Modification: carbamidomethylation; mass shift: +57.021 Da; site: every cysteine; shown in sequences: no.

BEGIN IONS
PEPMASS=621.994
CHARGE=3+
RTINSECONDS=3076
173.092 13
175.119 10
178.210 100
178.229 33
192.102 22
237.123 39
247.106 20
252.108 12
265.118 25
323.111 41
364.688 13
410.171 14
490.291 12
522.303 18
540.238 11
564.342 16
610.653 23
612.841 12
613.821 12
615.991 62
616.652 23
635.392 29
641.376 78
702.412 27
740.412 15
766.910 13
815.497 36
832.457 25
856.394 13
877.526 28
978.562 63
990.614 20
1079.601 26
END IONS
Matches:
1) EAMNHPGHLK[GG]LFVTR (confidence 99%)
Formula: C82H130N26O22S | Calculated mass: 1862.9574 Da | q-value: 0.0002 | From protein: Dihydrofolate reductase (DHFR, P00374) | Location: 124-138 | Taxon: Homo sapiens | Observed mass: 1862.960 Da
Fragment annotation: a(2) = 173.092, y(1) = 175.119, y(4) = 522.303, y(8)^2+ = 564.342, p-H2O^3+ = 615.991, y(5) = 635.392, y(10)^2+ = 641.376, y(13)^2+ = 832.457, y(6) = 877.526, y(7) = 990.614

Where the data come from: Material from Homo sapiens was analysed. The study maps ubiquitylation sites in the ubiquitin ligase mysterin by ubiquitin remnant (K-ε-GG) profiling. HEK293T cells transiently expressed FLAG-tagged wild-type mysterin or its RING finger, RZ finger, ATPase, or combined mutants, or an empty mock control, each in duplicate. Recorded for this sample: strain: HEK293T; material: cells; genotype: mysterin RZ finger mutant (H4509A) overexpression; extract: K-ε-GG ubiquitin remnant peptide enrichment. Digest: trypsin. The spectra come from Orbitrap Fusion Lumos, and fragmentation was by HCD.